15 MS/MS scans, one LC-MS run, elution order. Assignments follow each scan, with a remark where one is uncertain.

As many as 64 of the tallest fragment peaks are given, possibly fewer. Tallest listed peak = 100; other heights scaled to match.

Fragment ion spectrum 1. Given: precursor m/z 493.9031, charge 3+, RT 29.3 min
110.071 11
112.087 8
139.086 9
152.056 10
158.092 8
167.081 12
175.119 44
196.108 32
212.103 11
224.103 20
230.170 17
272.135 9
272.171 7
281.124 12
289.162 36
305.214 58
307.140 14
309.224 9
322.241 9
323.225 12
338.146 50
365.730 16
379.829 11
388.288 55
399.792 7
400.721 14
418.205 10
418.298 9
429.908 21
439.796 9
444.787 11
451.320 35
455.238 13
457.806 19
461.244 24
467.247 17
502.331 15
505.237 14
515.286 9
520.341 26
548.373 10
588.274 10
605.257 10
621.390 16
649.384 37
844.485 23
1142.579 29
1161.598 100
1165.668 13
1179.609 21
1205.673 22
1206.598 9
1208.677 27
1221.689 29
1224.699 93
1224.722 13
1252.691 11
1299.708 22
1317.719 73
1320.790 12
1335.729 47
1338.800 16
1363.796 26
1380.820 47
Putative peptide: (tmtpro)-LRS(ph)SM(ox)SENR (toss-up); alternatively (tmtpro)-LRSS(ph)M(ox)SENR (toss-up)
Too few site-determining ions to place the modification firmly.
Protein: IQ motif and SEC7 domain-containing protein 1 (Iqsec1, Q8R0S2); Location: 156-164
Assigned peaks for the leading candidate: 175.119 = y1, 289.162 = y2, 418.205 = y3, 505.237 = y4, 418.298 = b1, 158.092 = y1-NH3, 272.135 = y2-NH3, 588.274 = y5-CH4SO, 365.730 = b4-H3PO4(2+), 461.244 = precursor-H3PO4(3+), 112.087 = immonium R-NH3, 305.214 = whole tag

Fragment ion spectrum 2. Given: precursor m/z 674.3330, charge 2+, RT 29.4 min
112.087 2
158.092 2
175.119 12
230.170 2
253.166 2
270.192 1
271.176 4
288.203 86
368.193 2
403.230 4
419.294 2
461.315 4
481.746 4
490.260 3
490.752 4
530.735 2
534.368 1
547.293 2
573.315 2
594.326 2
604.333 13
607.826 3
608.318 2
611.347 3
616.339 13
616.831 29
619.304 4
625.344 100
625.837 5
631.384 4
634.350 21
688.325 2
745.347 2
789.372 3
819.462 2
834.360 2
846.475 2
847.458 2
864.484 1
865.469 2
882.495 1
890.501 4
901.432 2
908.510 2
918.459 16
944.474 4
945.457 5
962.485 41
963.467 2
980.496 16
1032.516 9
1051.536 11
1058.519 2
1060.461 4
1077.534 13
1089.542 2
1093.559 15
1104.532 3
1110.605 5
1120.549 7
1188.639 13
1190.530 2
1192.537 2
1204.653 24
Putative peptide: (tmtpro)-RTS(ph)SEDLR (likely); alternatively (tmtpro)-RT(ph)SSEDLR (long shot)
Too few site-determining ions to place the modification firmly.
Protein: SLAIN motif-containing protein 2 (Slain2, Q8CI08); Location: 85-92
Assigned peaks for the leading candidate: 175.119 = y1, 288.203 = y2, 403.230 = y3, 619.304 = y5, 461.315 = b1, 1060.461 = b6, 530.735 = b6(2+), 158.092 = y1-NH3, 270.192 = y2-H2O, 271.176 = y2-NH3, 688.325 = y6-H3PO4, 789.372 = y7-H3PO4, 631.384 = b3-H3PO4, 847.458 = b5-H3PO4, 962.485 = b6-H3PO4, 481.746 = b6-H3PO4(2+), 534.368 = a2, 625.344 = precursor-H3PO4(2+), 112.087 = immonium R-NH3

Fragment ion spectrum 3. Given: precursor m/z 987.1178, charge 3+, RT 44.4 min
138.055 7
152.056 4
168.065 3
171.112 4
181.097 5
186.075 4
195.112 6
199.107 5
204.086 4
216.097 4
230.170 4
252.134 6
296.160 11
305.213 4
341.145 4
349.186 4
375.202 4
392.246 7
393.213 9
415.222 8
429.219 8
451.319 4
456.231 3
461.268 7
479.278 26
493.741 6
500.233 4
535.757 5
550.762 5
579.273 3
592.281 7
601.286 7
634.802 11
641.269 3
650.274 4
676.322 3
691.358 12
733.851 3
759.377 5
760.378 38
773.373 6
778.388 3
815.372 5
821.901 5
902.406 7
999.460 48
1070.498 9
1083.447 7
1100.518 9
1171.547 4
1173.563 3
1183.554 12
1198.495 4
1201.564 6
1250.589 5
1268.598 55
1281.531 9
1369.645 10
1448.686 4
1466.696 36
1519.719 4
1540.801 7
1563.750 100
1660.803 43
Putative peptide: (tmtpro)-SSPDS(ph)PENTPPPTPTAPSSGSQHSGR (near certain)
Mods: a TMTpro tag on the N-terminus and phosphorylation on S5; Calculated mass: 2958.3317 Da; Explained intensity: 80%; Protein: SPT3, SAGA and STAGA complex component (Supt3, B0QZW4); Location: 267-292; Stretches of unproven order: P3-D4, S5-N8, S19-Q22, H23-R26
Assigned peaks: 456.231 = y4, 815.372 = y8, 902.406 = y9, 999.460 = y10, 500.233 = y10(2+), 1070.498 = y11, 535.757 = y11(2+), 1171.547 = y12, 1268.598 = y13, 634.802 = y13(2+), 1369.645 = y14, 1466.696 = y15, 733.851 = y15(2+), 1563.750 = y16, 1660.803 = y17, 392.246 = b1, 479.278 = b2, 691.358 = b4, 1198.495 = b8, 1250.589 = y13-H2O, 676.322 = y14-H2O(2+), 1448.686 = y15-H2O, 773.373 = y16-H2O(2+), 821.901 = y17-H2O(2+), 461.268 = b2-H2O, 760.378 = b5-H3PO4, 1100.518 = b8-H3PO4, 1201.564 = b9-H3PO4, 1281.531 = b9-H2O, 171.112 = internal TP-CO, 181.097 = internal TP-H2O, 195.112 = internal PP, 199.107 = internal TP, 216.097 = internal NT, 296.160 = internal TPP, 341.145 = internal PEN, 393.213 = internal TPPP, 305.213 = whole tag

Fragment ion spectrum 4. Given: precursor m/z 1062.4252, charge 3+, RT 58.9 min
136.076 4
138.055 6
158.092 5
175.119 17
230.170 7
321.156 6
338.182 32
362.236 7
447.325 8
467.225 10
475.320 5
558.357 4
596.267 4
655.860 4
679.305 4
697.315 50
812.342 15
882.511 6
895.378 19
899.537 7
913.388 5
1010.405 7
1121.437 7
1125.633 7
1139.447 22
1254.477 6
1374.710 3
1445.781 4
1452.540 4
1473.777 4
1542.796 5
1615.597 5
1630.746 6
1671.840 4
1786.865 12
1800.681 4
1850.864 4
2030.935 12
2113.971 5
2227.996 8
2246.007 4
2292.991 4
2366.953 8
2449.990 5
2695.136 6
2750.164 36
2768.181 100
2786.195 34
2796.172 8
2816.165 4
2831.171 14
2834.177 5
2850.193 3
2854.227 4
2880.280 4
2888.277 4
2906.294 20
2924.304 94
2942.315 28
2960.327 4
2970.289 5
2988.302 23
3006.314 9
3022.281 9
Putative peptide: (tmtpro)-GLM(ox)AGGRPEGQYS(ph)EDEDT(ph)DTEEYR (very likely); alternatively (tmtpro)-GLM(ox)AGGRPEGQY(ph)SEDEDT(ph)DTEEYR (long shot)
Too few site-determining ions to place the modification firmly.
Mods: a TMTpro tag on the N-terminus, oxidation on M3, phosphorylation on S13 and phosphorylation on T18; Calculated mass: 3184.2542 Da; Explained intensity: 32%; Protein: Chaperone Ric-8A (Ric8a, Q3TIR3); Location: 423-446; Stretches of unproven order: M3-Q11, Y12-T18
Assigned peaks for the leading candidate: 175.119 = y1, 338.182 = y2, 467.225 = y3, 596.267 = y4, 697.315 = y5, 812.342 = y6, 362.236 = b1, 475.320 = b2, 1374.710 = b11, 158.092 = y1-NH3, 321.156 = y2-NH3, 679.305 = y5-H2O, 895.378 = y7-H3PO4, 1010.405 = y8-H3PO4, 1139.447 = y9-H3PO4, 1254.477 = y10-H3PO4, 558.357 = b3-CH4SO, 899.537 = b7-CH4SO, 1125.633 = b9-CH4SO, 1473.777 = b12-CH4SO, 1850.864 = b15-H3PO4, 447.325 = a2, 136.076 = immonium Y

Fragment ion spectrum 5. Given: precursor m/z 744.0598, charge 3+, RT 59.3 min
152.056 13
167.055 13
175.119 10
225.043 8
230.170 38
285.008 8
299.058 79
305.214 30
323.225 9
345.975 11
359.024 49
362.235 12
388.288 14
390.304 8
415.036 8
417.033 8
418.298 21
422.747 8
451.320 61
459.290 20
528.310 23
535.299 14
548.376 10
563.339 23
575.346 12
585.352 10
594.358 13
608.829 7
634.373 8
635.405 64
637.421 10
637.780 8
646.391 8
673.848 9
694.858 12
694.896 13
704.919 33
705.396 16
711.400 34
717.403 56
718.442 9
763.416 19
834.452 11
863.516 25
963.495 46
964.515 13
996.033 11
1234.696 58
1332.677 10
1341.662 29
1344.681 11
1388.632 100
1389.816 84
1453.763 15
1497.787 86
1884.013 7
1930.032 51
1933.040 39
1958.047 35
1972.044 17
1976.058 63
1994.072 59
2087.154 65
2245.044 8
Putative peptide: (tmtpro)-LSEEAEPRPTT(ph)PSK(tmtpro) (very likely); alternatively (tmtpro)-LSEEAEPRPT(ph)TPSK(tmtpro) (long shot)
Too few site-determining ions to place the modification firmly.
Mods: a TMTpro tag on the N-terminus, phosphorylation on T11 and a TMTpro tag on K14; Calculated mass: 2229.1539 Da; Explained intensity: 25%; Protein: Serine/threonine-protein kinase 10 (Stk10, O55098); Location: 940-953; Stretches of unproven order: S2-E3, P7-R8, P9-T11, P12-S13
Assigned peaks for the leading candidate: 451.320 = y1, 635.405 = y3, 418.298 = b1, 634.373 = b3, 763.416 = b4, 834.452 = b5, 963.495 = b6, 608.829 = b8(2+), 718.442 = y4-H3PO4, 585.352 = y8-H3PO4(2+), 1497.787 = b11-H3PO4, 390.304 = a1, 711.400 = precursor-H3PO4(3+), 305.214 = whole tag

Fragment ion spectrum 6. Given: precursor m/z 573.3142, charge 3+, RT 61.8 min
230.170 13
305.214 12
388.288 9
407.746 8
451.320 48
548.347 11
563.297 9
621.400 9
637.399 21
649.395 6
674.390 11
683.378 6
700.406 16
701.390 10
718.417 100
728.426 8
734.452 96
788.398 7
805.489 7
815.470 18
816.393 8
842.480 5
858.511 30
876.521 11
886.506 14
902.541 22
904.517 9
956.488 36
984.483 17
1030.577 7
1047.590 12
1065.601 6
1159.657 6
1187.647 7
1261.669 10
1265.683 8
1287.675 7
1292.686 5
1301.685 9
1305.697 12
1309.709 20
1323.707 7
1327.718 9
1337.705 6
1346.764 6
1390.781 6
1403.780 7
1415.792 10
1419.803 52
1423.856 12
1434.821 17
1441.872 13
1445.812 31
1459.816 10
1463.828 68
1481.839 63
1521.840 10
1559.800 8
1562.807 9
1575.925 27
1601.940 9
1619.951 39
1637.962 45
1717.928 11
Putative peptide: (tmtpro)-SRTS(ph)PAPWK(tmtpro) (near certain)
Mods: a TMTpro tag on the N-terminus, phosphorylation on S4 and a TMTpro tag on K9; Calculated mass: 1716.9210 Da; Explained intensity: 38%; Protein: Serine/arginine repetitive matrix protein 2 (Srrm2, Q8BTI8); Location: 1810-1818; Stretches of unproven order: S1-R2
Assigned peaks: 451.320 = y1, 637.399 = y2, 734.452 = y3, 805.489 = y4, 902.541 = y5, 548.347 = b2, 649.395 = b3, 816.393 = b4, 984.483 = b6, 718.417 = b4-H3PO4, 815.470 = b5-H3PO4, 886.506 = b6-H3PO4, 621.400 = a3, 788.398 = a4, 956.488 = a6, 1717.928 = precursor, 305.214 = whole tag

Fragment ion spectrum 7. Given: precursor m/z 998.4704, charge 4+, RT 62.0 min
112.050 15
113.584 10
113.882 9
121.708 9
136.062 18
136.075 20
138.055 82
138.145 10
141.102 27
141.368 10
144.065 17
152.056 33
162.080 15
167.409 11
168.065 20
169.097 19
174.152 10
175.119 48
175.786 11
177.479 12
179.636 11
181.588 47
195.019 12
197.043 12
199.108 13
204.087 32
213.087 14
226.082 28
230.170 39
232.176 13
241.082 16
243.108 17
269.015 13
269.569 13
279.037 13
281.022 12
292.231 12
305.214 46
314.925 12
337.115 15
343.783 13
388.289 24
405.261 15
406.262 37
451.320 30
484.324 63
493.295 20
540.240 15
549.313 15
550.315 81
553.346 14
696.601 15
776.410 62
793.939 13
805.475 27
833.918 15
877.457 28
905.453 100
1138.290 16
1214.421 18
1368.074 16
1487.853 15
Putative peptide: (tmtpro)-TSGPEEPAENQEETENEETSTNEAK(tmtpro)S(ph)PVLR (very likely)
Mods: a TMTpro tag on the N-terminus, a TMTpro tag on K25 and phosphorylation on S26; Calculated mass: 3989.8512 Da; Explained intensity: 37%; Protein: Endoplasmic reticulum junction formation protein lunapark (Lnpk, Q7TQ95); Location: 379-408; Stretches of unproven order: P4-E5, P7-S26, P27-L29
Assigned peaks: 175.119 = y1, 484.324 = y4, 406.262 = b1, 493.295 = b2, 550.315 = b3, 776.410 = b5, 905.453 = b6, 553.346 = y5-H3PO4, 1487.853 = y11-H3PO4, 877.457 = a6, 540.240 = internal PAENQ, 305.214 = whole tag

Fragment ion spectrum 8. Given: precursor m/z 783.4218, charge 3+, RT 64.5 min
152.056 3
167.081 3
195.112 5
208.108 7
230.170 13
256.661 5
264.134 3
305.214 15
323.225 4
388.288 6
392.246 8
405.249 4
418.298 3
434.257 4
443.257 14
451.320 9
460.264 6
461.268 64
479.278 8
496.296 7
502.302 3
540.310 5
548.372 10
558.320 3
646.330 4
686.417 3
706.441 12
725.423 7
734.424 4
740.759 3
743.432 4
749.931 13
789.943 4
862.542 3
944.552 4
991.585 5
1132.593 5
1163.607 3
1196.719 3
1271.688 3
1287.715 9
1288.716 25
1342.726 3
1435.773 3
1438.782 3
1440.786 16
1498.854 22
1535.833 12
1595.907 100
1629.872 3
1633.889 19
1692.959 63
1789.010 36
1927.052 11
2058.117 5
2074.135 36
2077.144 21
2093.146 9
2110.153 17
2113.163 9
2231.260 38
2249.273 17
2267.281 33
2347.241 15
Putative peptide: (tmtpro)-SS(ph)PPPPLPAEERPGTK(tmtpro) (near certain)
Mods: a TMTpro tag on the N-terminus, phosphorylation on S2 and a TMTpro tag on K16; Calculated mass: 2347.2434 Da; Explained intensity: 45%; Protein: Protein capicua homolog (Cic, Q924A2); Location: 2147-2162; Stretches of unproven order: S2-P3, P6-L7, P8-E10, P13-T15
Assigned peaks: 451.320 = y1, 706.441 = y4, 862.542 = y5, 991.585 = y6, 496.296 = y6(2+), 1288.716 = y9, 1498.854 = y11, 749.931 = y11(2+), 1595.907 = y12, 1692.959 = y13, 392.246 = b1, 1271.688 = y9-NH3, 789.943 = y12-NH3(2+), 461.268 = b2-H3PO4, 558.320 = b3-H3PO4, 195.112 = internal PP, 405.249 = internal PPPL, 502.302 = internal PPPPL, 305.214 = whole tag

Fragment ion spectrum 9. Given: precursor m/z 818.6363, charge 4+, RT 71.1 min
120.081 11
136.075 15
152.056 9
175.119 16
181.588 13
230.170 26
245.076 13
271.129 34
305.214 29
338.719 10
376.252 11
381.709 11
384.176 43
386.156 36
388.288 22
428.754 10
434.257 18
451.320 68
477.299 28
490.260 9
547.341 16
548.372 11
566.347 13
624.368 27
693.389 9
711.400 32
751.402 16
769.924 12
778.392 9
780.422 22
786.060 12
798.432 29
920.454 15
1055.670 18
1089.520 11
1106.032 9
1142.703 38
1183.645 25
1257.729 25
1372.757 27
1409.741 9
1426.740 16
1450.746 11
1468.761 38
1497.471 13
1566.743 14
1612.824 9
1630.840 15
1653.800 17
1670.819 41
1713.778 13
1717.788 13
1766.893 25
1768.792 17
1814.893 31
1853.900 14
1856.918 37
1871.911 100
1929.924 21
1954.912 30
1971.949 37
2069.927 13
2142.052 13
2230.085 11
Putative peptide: (tmtpro)-ATFSSM(ox)SGLDSVSDSGEGRGS(ph)PLREVSR (likely); alternatively (tmtpro)-ATFSSM(ox)SGLDSVSDS(ph)GEGRGSPLREVSR (long shot)
Too few site-determining ions to place the modification firmly.
Protein: LIM domain only 7 (Lmo7, A0AAQ4VMW3); Location: 1000-1027
Assigned peaks for the leading candidate: 175.119 = y1, 490.260 = y4, 428.754 = y7(2+), 1566.743 = y14, 1768.792 = y16, 1954.912 = y18, 2069.927 = y19, 376.252 = b1, 477.299 = b2, 624.368 = b3, 711.400 = b4, 798.432 = b5, 1089.520 = b8, 1468.761 = y14-H3PO4, 1670.819 = y16-H3PO4, 1856.918 = y18-H3PO4, 1971.949 = y19-H3PO4, 2142.052 = y21-H3PO4, 693.389 = b4-H2O, 780.422 = b5-H2O, 120.081 = immonium F, 305.214 = whole tag

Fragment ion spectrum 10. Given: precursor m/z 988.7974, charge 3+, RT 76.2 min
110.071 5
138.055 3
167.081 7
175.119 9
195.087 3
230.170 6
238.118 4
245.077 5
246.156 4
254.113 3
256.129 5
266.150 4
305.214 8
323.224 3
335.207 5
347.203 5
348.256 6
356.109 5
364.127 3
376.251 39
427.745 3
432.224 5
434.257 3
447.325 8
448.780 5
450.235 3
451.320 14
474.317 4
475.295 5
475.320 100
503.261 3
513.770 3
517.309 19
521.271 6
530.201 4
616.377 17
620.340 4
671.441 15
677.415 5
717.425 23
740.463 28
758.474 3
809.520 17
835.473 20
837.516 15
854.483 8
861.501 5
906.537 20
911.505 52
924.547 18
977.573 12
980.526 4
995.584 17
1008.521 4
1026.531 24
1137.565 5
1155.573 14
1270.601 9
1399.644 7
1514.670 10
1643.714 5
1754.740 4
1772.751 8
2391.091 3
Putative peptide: (tmtpro)-AVPVSPS(ph)AVEEDEDEDGHTVVATAR (very likely); alternatively (tmtpro)-AVPVS(ph)PSAVEEDEDEDGHTVVATAR (long shot)
Too few site-determining ions to place the modification firmly.
Mods: a TMTpro tag on the N-terminus and phosphorylation on S7; Calculated mass: 2963.3722 Da; Explained intensity: 73%; Protein: Tight junction protein 1 (Tjp1, P39447); Location: 1610-1634; Stretches of unproven order: P3-V4, P6-V9, V21-A22
Assigned peaks for the leading candidate: 175.119 = y1, 246.156 = y2, 347.203 = y3, 517.309 = y5, 616.377 = y6, 717.425 = y7, 854.483 = y8, 427.745 = y8(2+), 911.505 = y9, 1026.531 = y10, 513.770 = y10(2+), 1155.573 = y11, 1270.601 = y12, 1399.644 = y13, 1514.670 = y14, 1643.714 = y15, 1772.751 = y16, 376.251 = b1, 475.320 = b2, 671.441 = b4, 758.474 = b5, 1008.521 = y10-H2O, 1137.565 = y11-H2O, 1754.740 = y16-H2O, 740.463 = b5-H2O, 837.516 = b6-H2O, 924.547 = b7-H3PO4, 995.584 = b8-H3PO4, 348.256 = a1, 447.325 = a2, 195.087 = internal GH, 245.077 = internal ED, 110.071 = immonium H, 305.214 = whole tag

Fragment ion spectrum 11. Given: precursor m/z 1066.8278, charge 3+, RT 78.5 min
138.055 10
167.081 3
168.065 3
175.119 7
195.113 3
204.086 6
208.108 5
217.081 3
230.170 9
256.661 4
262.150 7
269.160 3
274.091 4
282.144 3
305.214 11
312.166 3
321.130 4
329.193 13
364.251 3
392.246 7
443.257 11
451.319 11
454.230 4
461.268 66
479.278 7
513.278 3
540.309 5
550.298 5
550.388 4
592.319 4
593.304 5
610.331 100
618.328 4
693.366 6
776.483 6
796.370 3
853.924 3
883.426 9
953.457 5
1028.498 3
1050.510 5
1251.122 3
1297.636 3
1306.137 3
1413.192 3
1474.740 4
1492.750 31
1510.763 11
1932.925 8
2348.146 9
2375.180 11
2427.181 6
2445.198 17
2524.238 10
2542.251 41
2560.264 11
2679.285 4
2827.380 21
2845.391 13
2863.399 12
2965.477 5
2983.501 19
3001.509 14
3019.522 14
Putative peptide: (tmtpro)-SS(ph)PPPLSGASEVDAGELGSERT(ph)PPSPGR (likely)
Assigned peaks: 175.119 = y1, 329.193 = y3, 513.278 = y5, 610.331 = y6, 392.246 = b1, 1050.510 = b7, 312.166 = y3-NH3, 592.319 = y6-H2O, 593.304 = y6-NH3, 693.366 = y7-H3PO4, 618.328 = y12-H3PO4(2+), 1492.750 = y15-H3PO4, 853.924 = y17-H3PO4(2+), 2348.146 = y24-H3PO4, 2445.198 = y25-H3PO4, 2542.251 = y26-H3PO4, 461.268 = b2-H3PO4, 1510.763 = b13-H3PO4, 364.251 = a1, 195.113 = internal PP, 217.081 = internal SE, 282.144 = internal PPS, 305.214 = whole tag

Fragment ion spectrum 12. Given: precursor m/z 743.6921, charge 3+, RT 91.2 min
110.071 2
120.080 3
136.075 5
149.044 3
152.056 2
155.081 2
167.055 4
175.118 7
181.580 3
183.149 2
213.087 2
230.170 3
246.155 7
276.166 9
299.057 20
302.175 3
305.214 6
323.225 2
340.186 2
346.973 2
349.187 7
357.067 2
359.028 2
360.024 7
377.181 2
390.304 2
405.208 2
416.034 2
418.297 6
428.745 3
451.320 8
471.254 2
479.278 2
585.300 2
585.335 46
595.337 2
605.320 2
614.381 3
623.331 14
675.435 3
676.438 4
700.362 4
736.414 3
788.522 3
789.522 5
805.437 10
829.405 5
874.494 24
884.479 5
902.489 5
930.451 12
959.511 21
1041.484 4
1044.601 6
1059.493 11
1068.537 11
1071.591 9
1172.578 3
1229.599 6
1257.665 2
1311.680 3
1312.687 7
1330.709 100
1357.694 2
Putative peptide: (tmtpro)-SSGSLS(ph)PGLETEDPLEAR (near certain)
Mods: a TMTpro tag on the N-terminus and phosphorylation on S6; Calculated mass: 2228.0534 Da; Explained intensity: 37%; Protein: 182 kDa tankyrase-1-binding protein (Tnks1bp1, P58871); Location: 1370-1387; Stretches of unproven order: S1-S2, G3-S4, S6-P7, P14-E16
Assigned peaks: 175.118 = y1, 246.155 = y2, 585.335 = y5, 700.362 = y6, 829.405 = y7, 930.451 = y8, 1059.493 = y9, 1172.578 = y10, 1229.599 = y11, 479.278 = b2, 623.331 = b4, 736.414 = b5, 471.254 = y4-NH3, 1041.484 = y9-H2O, 605.320 = b4-H2O, 805.437 = b6-H3PO4, 902.489 = b7-H3PO4, 959.511 = b8-H3PO4, 595.337 = a4, 340.186 = internal PLE, 305.214 = whole tag

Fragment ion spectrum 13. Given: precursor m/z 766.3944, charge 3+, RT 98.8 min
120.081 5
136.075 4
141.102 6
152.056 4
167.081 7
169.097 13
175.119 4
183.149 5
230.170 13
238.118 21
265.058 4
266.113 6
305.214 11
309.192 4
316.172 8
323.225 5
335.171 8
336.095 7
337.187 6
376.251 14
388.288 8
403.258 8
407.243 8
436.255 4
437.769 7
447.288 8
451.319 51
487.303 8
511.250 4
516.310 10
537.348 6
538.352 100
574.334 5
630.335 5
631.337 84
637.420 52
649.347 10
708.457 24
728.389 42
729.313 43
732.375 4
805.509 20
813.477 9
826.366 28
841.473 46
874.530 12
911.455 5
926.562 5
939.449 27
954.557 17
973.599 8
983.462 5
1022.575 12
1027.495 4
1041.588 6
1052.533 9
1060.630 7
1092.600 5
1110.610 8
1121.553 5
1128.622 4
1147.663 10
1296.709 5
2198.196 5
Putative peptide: (tmtpro)-AAS(ph)DPLLSSVS(ph)PAVSK(tmtpro) (near certain)
Mods: a TMTpro tag on the N-terminus, phosphorylation on S3, phosphorylation on S11 and a TMTpro tag on K16; Calculated mass: 2296.1614 Da; Explained intensity: 77%; Protein: Transcription factor E3 (Tfe3, Q64092); Location: 543-558; Stretches of unproven order: S3-D4, S8-S11
Assigned peaks: 451.319 = y1, 538.352 = y2, 637.420 = y3, 708.457 = y4, 805.509 = y5, 403.258 = y5(2+), 376.251 = b1, 447.288 = b2, 729.313 = b4, 826.366 = b5, 939.449 = b6, 1052.533 = b7, 874.530 = y6-H3PO4, 437.769 = y6-H3PO4(2+), 973.599 = y7-H3PO4, 487.303 = y7-H3PO4(2+), 1060.630 = y8-H3PO4, 1147.663 = y9-H3PO4, 574.334 = y9-H3PO4(2+), 516.310 = b3-H3PO4, 631.337 = b4-H3PO4, 728.389 = b5-H3PO4, 841.473 = b6-H3PO4, 954.557 = b7-H3PO4, 1041.588 = b8-H3PO4, 1121.553 = b8-H2O, 1128.622 = b9-H3PO4, 911.455 = a6, 141.102 = internal PA-CO, 169.097 = internal PA, 265.058 = internal S(ph)P, 336.095 = internal S(ph)PA, 305.214 = whole tag

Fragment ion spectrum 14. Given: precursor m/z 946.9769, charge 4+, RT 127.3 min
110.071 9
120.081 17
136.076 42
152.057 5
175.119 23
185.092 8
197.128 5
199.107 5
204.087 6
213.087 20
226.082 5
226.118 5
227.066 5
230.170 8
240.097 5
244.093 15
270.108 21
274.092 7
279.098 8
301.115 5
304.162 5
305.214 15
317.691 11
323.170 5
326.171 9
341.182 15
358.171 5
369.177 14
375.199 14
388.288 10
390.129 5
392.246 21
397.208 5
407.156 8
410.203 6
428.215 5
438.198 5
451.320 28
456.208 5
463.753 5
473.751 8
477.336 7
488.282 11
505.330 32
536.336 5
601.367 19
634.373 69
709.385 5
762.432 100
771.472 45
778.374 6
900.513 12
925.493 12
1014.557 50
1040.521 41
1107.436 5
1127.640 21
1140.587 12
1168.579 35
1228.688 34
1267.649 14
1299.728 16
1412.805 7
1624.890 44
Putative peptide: (tmtpro)-SLEQYDQVPDGVS(ph)GTSLPDLATLNEGILLAER (toss-up); alternatively (tmtpro)-SLEQYDQVPDGVSGTS(ph)LPDLATLNEGILLAER (long shot); alternatively (tmtpro)-SLEQYDQVPDGVSGT(ph)SLPDLATLNEGILLAER (long shot)
Too few site-determining ions to place the modification firmly.
Protein: Epidermal growth factor receptor substrate 15-like 1 (Eps15l1, Q60902); Location: 558-589
Assigned peaks for the leading candidate: 175.119 = y1, 304.162 = y2, 375.199 = y3, 488.282 = y4, 601.367 = y5, 771.472 = y7, 900.513 = y8, 1014.557 = y9, 1127.640 = y10, 1228.688 = y11, 1299.728 = y12, 1412.805 = y13, 1624.890 = y15, 392.246 = b1, 505.330 = b2, 634.373 = b3, 762.432 = b4, 925.493 = b5, 1040.521 = b6, 1168.579 = b7, 1267.649 = b8, 358.171 = y3-NH3, 477.336 = a2, 1140.587 = a7, 185.092 = internal PD-CO, 197.128 = internal VP, 213.087 = internal PD, 244.093 = internal DQ, 270.108 = internal PDG, 279.098 = internal YD, 301.115 = internal NEG, 326.171 = internal LPD, 369.177 = internal VPDG, 397.208 = internal PDLA, 407.156 = internal QYD, 136.076 = immonium Y, 305.214 = whole tag

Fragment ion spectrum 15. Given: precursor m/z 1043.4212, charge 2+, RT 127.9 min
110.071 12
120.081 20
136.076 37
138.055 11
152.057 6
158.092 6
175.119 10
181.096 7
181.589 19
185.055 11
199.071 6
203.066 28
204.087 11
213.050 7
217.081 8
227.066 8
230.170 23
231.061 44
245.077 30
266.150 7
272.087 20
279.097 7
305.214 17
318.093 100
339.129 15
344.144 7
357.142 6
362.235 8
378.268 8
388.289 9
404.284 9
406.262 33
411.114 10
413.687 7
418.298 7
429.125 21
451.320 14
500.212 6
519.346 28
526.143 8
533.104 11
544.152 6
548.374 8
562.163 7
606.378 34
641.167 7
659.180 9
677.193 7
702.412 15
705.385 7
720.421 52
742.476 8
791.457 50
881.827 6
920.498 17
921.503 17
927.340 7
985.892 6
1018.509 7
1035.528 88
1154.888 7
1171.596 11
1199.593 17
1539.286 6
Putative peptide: (tmtpro)-TLSNAEDYLDDEDS(ph)D (near certain)
Mods: a TMTpro tag on the N-terminus and phosphorylation on S14; Calculated mass: 2084.8272 Da; Explained intensity: 61%; Protein: Osteoclast-stimulating factor 1 (Ostf1, Q62422); Location: 201-215; Stretches of unproven order: Y8-D15
Assigned peaks: 406.262 = b1, 519.346 = b2, 606.378 = b3, 720.421 = b4, 791.457 = b5, 920.498 = b6, 1035.528 = b7, 203.066 = y2-H3PO4, 318.093 = y3-H3PO4, 562.163 = y5-H3PO4, 677.193 = y6-H3PO4, 702.412 = b4-H2O, 1018.509 = b7-NH3, 378.268 = a1, 217.081 = internal ED-CO, 227.066 = internal ED-H2O, 231.061 = internal DD, 245.077 = internal ED, 279.097 = internal DY, 344.144 = internal LDD, 136.076 = immonium Y, 305.214 = whole tag, 921.503 = b6 iso1

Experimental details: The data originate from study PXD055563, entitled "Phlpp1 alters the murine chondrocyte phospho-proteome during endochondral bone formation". The sample was obtained from Mus musculus. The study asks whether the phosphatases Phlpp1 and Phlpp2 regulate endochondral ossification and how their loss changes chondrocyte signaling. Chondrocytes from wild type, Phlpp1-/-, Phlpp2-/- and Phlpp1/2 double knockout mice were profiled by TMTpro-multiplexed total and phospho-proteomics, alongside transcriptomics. Sample details: material: chondrocytes; extract: phosphopeptide enriched (Fe-NTA); fraction: 05. Digestion enzyme: trypsin. The peptides were measured on Orbitrap Fusion Lumos.